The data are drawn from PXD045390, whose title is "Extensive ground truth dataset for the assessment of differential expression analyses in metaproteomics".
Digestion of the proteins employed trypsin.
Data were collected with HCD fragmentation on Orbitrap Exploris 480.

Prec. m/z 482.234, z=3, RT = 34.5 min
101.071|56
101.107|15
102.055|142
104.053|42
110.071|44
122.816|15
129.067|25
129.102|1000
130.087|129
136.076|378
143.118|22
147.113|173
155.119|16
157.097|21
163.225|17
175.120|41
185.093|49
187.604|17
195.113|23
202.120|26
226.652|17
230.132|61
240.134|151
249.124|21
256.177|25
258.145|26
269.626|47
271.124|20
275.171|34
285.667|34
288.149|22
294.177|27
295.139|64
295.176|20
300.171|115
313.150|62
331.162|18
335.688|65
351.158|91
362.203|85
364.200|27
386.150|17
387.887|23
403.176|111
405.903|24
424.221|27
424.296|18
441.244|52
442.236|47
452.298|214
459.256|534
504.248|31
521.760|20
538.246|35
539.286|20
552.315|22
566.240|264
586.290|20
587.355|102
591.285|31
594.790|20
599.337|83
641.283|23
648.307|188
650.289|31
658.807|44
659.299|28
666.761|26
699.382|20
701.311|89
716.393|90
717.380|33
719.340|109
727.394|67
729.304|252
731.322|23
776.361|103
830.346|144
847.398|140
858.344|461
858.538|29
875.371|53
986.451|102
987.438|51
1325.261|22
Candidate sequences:
1. MRDYYEKPSQK | 0.99
Modified residues: none | Formula: C63H97N17O20S | Backbone bonds with an ion: 9 of 10 | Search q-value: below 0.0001 | Neutral mass: 1443.680 Da
Annotation: immonium Q = 101.071, immonium K = 101.107, immonium E = 102.055, immonium M = 104.053, y1-H2O = 129.102, y1-NH3 = 130.087, immonium Y = 136.076, y1 = 147.113, internal-PS-CO = 157.097, internal-PS = 185.093, y4^2+ = 230.132, y2-NH3 = 258.145, b2-NH3 = 271.124, y2 = 275.171, y5-NH3^2+ = 285.667, b2 = 288.149, y5^2+ = 294.177, internal-PSQ-H2O = 295.139, internal-PSQ = 313.150, y3 = 362.203, b3-NH3 = 386.150, b3 = 403.176, y4-H2O = 441.244, y4-NH3 = 442.236, y4 = 459.256, y8^2+ = 521.760, a4 = 538.246, b4 = 566.240, y5 = 587.355, b10-NH3^2+ = 641.283, a5 = 701.311, y6 = 716.393, b5 = 729.304, a6 = 830.346, b6 = 858.344, b7 = 986.451
Probable co-eluting peptide: RVPVM[Oxidation]AGAGSNNTR (3+), giving y1 = 175.120, b2 = 256.177, b4 = 452.298, y4 = 504.248, y5 = 591.285, b5 = 599.337, y6 = 648.307, y7 = 719.340, b7 = 727.394, y8 = 776.361, y9 = 847.398